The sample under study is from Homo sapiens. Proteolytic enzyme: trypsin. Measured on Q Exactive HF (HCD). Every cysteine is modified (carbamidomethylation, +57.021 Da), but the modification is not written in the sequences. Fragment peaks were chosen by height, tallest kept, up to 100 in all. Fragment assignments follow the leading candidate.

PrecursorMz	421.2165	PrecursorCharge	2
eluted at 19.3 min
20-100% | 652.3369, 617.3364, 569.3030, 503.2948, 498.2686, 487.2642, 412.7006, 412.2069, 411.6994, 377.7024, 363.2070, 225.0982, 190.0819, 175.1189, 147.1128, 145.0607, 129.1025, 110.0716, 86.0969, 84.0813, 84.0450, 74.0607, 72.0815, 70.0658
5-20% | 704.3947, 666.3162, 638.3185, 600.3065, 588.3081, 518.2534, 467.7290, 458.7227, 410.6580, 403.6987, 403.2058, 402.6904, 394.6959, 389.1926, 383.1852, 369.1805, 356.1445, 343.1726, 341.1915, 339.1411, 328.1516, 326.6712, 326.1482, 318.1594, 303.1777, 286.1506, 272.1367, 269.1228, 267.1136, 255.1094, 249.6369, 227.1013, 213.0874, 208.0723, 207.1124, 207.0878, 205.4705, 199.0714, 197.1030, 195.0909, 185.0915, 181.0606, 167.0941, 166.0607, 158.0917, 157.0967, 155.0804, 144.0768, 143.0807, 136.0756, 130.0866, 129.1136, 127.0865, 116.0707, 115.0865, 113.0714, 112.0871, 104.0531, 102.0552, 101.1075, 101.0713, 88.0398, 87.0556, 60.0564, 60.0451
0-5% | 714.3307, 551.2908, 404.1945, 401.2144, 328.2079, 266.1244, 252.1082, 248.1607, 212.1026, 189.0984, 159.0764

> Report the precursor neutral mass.
Computed: 840.418 Da. Method: (m/z − 1.00728) × 2.

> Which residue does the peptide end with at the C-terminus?
Residue: arginine (R).

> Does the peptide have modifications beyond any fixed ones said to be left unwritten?
Negative.

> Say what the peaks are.
y(1) +R 175.1189 | y(2) +Q 303.1777 | y(4) +SL 503.2948 | y(5) +N 617.3364 | y(6)^2 +H 377.7024 | b(2) +SH 225.0982 | b(3) +N 339.1411 | y(1)-NH3 158.0917 | y(2)-NH3 286.1506 | y(5)-NH3 600.3065 | b(2)-H2O 207.0878 | a(1) 60.0451 | a(2) 197.1030 | precursor-NH3^2 412.7006 | imm(Q-NH3) 84.0450 | imm(L/I) 86.0969 | imm(N) 87.0556 | imm(Q) 101.0713 | imm(H) 110.0716 | imm(R-NH3) 112.0871 | imm(R) 129.1136

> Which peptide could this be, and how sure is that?
SHNSLQR [0.98]

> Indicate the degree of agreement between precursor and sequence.
The error is -2.1 ppm relative to the theoretical m/z of 421.2174.

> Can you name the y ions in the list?
y1, y2, y4, y5 and y6.

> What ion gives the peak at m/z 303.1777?
m/z 303.1777 represents y(2), namely the last 2 residues (QR), charge 1+.